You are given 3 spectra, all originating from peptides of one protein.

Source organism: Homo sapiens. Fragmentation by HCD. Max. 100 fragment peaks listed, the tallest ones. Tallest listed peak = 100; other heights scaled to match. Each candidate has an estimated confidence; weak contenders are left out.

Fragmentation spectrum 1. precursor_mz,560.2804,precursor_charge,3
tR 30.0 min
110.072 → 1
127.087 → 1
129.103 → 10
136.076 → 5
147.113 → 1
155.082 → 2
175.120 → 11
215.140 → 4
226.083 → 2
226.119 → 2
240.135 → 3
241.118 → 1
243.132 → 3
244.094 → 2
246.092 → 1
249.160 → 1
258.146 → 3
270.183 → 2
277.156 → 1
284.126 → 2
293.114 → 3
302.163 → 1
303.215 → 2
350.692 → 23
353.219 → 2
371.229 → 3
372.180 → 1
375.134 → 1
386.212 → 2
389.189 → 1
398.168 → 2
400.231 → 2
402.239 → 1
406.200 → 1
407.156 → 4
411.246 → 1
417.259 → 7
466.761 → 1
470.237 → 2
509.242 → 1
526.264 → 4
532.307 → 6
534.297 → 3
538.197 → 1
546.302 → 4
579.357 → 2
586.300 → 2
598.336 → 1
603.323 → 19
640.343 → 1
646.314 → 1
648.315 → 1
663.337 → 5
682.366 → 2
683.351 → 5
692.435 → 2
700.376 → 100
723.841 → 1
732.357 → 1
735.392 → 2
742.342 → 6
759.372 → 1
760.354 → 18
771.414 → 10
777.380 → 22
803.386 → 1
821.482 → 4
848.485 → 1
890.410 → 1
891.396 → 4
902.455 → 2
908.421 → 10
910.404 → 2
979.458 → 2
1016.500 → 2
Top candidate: KEIYENMAPGENKR
Confidence: 99%
Other possibilities: -
Explained peaks: 175.12 y(1); 303.22 y(2); 417.26 y(3); 546.30 y(4); 603.32 y(5); 302.16 y(5)++; 700.38 y(6); 350.69 y(6)++; 771.41 y(7); 386.21 y(7)++; 902.46 y(8); 1016.50 y(9); 258.15 b(2); 371.23 b(3); 534.30 b(4); 663.34 b(5); 777.38 b(6); 908.42 b(7); 979.46 b(8); 400.23 y(3)-NH3; 586.30 y(5)-NH3; 682.37 y(6)-H2O; 683.35 y(6)-NH3; 240.14 b(2)-H2O; 241.12 b(2)-NH3; 353.22 b(3)-H2O; 646.31 b(5)-NH3; 759.37 b(6)-H2O; 760.35 b(6)-NH3; 890.41 b(7)-H2O; 891.40 b(7)-NH3; 127.09 int PG-CO; 155.08 int PG; 215.14 int EI-CO; 226.08 int EN-H2O; 226.12 int APG; 243.13 int EI; 244.09 int EN; 246.09 int NM; 249.16 int IY-CO; 277.16 int IY; 284.13 int PGE; 293.11 int YE; 375.13 int ENM; 398.17 int PGEN; 406.20 int EIY; 407.16 int YEN; 526.26 int PGENK; 538.20 int YENM; 136.08 imm Y

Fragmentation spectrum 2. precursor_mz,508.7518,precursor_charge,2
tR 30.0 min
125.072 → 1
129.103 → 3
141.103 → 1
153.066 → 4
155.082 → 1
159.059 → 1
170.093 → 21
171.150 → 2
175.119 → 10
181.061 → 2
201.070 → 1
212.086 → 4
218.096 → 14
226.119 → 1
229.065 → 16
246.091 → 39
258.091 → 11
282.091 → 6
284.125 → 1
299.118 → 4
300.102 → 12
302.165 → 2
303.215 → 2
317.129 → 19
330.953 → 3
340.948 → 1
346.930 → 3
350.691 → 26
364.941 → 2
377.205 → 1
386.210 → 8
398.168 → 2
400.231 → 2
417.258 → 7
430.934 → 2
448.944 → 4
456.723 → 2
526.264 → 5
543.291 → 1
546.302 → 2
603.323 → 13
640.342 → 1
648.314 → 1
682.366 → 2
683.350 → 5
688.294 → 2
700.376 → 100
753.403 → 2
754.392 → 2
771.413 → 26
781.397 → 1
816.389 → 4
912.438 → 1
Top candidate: NMAPGENKR
Confidence: 99%
Other possibilities: -
Explained peaks: 175.12 y(1); 303.22 y(2); 417.26 y(3); 546.30 y(4); 603.32 y(5); 302.17 y(5)++; 700.38 y(6); 350.69 y(6)++; 771.41 y(7); 386.21 y(7)++; 246.09 b(2); 317.13 b(3); 400.23 y(3)-NH3; 682.37 y(6)-H2O; 683.35 y(6)-NH3; 753.40 y(7)-H2O; 754.39 y(7)-NH3; 377.21 y(7)-H2O++; 229.07 b(2)-NH3; 299.12 b(3)-H2O; 300.10 b(3)-NH3; 218.10 a(2); 155.08 int PG; 226.12 int APG; 284.13 int PGE; 398.17 int PGEN; 526.26 int PGENK

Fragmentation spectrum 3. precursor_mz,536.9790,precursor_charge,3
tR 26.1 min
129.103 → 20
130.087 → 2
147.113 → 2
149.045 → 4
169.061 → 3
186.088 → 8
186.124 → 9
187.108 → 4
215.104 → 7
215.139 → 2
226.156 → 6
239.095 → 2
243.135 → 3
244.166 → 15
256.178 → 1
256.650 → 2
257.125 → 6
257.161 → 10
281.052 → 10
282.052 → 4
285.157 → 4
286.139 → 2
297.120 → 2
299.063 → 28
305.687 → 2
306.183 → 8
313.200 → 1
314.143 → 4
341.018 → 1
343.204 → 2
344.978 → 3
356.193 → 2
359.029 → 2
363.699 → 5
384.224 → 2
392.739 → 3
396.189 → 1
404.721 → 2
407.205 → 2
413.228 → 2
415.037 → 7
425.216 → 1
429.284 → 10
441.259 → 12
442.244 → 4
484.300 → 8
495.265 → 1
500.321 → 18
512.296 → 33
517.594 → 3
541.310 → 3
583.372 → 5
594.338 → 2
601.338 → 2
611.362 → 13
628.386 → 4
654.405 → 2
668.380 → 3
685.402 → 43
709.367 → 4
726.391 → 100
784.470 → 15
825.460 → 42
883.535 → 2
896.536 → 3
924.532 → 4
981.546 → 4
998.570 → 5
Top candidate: RVGQAVDVVGQAGKPK
Confidence: 99%
Other possibilities: -
Explained peaks: 147.11 y(1); 244.17 y(2); 429.28 y(4); 500.32 y(5); 628.39 y(6); 685.40 y(7); 343.20 y(7)++; 784.47 y(8); 392.74 y(8)++; 883.54 y(9); 998.57 y(10); 256.18 b(2); 313.20 b(3); 441.26 b(4); 512.30 b(5); 256.65 b(5)++; 611.36 b(6); 306.18 b(6)++; 726.39 b(7); 363.70 b(7)++; 825.46 b(8); 924.53 b(9); 981.55 b(10); 129.10 y(1)-H2O; 130.09 y(1)-NH3; 226.16 y(2)-H2O; 668.38 y(7)-NH3; 384.22 y(8)-NH3++; 495.27 b(5)-NH3; 594.34 b(6)-NH3; 709.37 b(7)-NH3; 404.72 b(8)-NH3++; 484.30 a(5); 583.37 a(6); 896.54 a(9); 186.09 int GQ; 186.12 int GK; 187.11 int VD-CO; 215.10 int VD; 257.13 int GQA; 257.16 int AGK; 285.16 int VGQ; 286.14 int AVD; 356.19 int VGQA

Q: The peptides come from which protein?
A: 26S proteasome non-ATPase regulatory subunit 2 (PSMD2, Q13200).

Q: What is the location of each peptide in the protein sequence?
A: KEIYENMAPGENKR (107-120), NMAPGENKR (112-120), RVGQAVDVVGQAGKPK (845-860).

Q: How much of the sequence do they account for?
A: Of 908 residues, they cover 30 (3%).